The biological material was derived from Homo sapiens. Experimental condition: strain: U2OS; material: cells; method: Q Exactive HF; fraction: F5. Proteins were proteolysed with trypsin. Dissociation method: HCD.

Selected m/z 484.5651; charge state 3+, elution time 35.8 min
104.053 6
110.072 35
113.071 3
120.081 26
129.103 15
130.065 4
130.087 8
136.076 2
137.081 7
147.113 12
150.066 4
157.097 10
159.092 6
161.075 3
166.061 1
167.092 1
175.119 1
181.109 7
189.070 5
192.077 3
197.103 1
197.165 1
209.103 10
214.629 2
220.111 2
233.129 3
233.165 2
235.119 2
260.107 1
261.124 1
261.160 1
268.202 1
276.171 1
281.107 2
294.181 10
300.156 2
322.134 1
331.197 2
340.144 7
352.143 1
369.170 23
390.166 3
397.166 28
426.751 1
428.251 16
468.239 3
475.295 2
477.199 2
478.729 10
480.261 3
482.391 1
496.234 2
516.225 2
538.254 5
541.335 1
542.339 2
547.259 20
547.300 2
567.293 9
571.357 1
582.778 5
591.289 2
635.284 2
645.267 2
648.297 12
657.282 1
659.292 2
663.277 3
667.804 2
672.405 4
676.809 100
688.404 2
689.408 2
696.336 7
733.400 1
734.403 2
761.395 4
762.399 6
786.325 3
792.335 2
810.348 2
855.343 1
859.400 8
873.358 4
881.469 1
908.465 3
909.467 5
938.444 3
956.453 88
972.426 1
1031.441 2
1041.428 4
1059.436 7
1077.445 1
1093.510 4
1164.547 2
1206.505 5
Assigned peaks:
ion	m/z
y1 +K	147.113
y2 +F	294.181
y3 +W	480.261
y4 +S	567.293
y5 +E	696.336
y6 +Y	859.400
y7 +P	956.453
y7++	478.729
y8 +H	1093.510
y8++	547.259
y9 +A	1164.547
y9++	582.778
y10++ +M	648.297
y11++ +G	676.809
b2 +VG	157.097
b5 +MAH	496.234
b9	972.426
y1-NH3	130.087
y2-H2O	276.171
y7-H2O	938.444
y8-H2O++	538.254
y11-H2O++	667.804
a2	129.103
a5	468.239
GM-CO internal	161.075
AH-CO internal	181.109
GM internal	189.070
AH internal	209.103
PY-CO internal	233.129
HP internal	235.119
GMA internal	260.107
PY internal	261.124
MAH internal	340.144
PYE internal	390.166
GMAH internal	397.166
PYES internal	477.199
PYESW internal	663.277
PYESWF internal	810.348
imm(M)	104.053
imm(H)	110.072
imm(F)	120.081
imm(Y)	136.076
imm(W)	159.092
Sequences that fit:
1. VGMAHPYESWFK 99%
Elemental formula: C69H94N16O17S | Precursor error: +2.1 ppm | Source protein: Transcription factor Sp8 (SP8, Q8IXZ3) | Species: Homo sapiens